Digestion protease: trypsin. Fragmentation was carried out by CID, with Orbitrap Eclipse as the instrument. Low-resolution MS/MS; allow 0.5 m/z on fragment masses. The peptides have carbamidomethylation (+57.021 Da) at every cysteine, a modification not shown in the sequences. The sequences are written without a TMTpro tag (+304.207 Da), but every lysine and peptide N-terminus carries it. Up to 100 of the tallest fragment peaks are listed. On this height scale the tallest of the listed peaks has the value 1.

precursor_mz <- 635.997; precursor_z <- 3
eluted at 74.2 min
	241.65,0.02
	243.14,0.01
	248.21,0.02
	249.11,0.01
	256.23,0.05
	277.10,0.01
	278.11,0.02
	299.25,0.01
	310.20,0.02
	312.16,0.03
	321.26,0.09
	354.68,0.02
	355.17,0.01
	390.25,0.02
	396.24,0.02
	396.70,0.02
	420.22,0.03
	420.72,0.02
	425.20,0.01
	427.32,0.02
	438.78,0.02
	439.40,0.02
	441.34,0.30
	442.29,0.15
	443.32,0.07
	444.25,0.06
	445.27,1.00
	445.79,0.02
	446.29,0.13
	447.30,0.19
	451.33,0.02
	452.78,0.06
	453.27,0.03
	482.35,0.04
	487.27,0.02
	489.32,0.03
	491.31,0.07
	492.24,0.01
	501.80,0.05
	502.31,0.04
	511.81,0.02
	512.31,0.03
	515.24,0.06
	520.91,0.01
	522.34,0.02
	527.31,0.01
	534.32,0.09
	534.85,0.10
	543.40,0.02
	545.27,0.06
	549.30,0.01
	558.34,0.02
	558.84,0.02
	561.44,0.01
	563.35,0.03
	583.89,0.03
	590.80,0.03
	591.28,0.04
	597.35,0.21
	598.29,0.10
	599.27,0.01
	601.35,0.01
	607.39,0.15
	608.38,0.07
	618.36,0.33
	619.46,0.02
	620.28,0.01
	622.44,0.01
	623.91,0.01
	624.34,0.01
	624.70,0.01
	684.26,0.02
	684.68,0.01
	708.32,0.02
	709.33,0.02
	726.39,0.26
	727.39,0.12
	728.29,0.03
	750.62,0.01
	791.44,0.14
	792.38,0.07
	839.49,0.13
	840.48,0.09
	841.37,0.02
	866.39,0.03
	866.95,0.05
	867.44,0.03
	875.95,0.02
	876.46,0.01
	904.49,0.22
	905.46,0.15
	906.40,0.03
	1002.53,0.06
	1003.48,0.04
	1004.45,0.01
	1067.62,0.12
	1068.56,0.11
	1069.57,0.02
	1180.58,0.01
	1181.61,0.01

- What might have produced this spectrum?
  WQGDLYLEDGLHR (prob. 0.99)

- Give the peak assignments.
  [(312.16, "y2"), (420.22, "y7(2+)"), (482.35, "y4"), (491.31, "b1"), (492.24, "b1 iso1"), (501.80, "y8(2+)"), (534.32, "b6(2+)"), (558.34, "y9(2+)"), (597.35, "y5"), (598.29, "y5 iso1"), (726.39, "y6"), (727.39, "y6 iso1"), (791.44, "b4"), (792.38, "b4 iso1"), (839.49, "y7"), (866.39, "b12(2+)"), (904.49, "b5"), (905.46, "b5 iso1"), (1002.53, "y8"), (1003.48, "y8 iso1"), (1067.62, "b6")]